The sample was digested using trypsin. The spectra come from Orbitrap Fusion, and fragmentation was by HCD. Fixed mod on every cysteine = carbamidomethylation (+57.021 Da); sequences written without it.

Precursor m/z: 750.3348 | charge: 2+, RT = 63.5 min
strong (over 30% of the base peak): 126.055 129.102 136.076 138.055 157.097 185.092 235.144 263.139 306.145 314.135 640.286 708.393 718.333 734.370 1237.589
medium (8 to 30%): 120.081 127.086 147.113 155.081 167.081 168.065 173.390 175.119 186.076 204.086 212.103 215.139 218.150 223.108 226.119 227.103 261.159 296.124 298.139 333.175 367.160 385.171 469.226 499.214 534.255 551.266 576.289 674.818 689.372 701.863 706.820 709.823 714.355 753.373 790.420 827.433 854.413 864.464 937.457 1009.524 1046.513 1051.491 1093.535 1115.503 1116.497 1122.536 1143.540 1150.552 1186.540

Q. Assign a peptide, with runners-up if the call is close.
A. SPEANM(+15.99)TLGNFM(+15.99)R (confidence 99%)

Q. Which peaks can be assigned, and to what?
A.
120.081  Imm-F
157.097  a2
167.081  b2-H2O
175.119  y1
185.092  b2
296.124  b3-H2O
298.139  int(PEA)
314.135  b3
367.160  b4-H2O
385.171  b4
469.226  y3
499.214  b5
576.289  y5-CH4SO
640.286  y5
674.818  y12-CH4SO^2
689.372  y6-CH4SO
706.820  y12^2
718.333  parent-CH4SO^2
753.373  y6
790.420  y7-CH4SO
854.413  y7
937.457  y8-CH4SO
1115.503  y9
1116.497  y9 M+1
1122.536  y10-CH4SO
1186.540  y10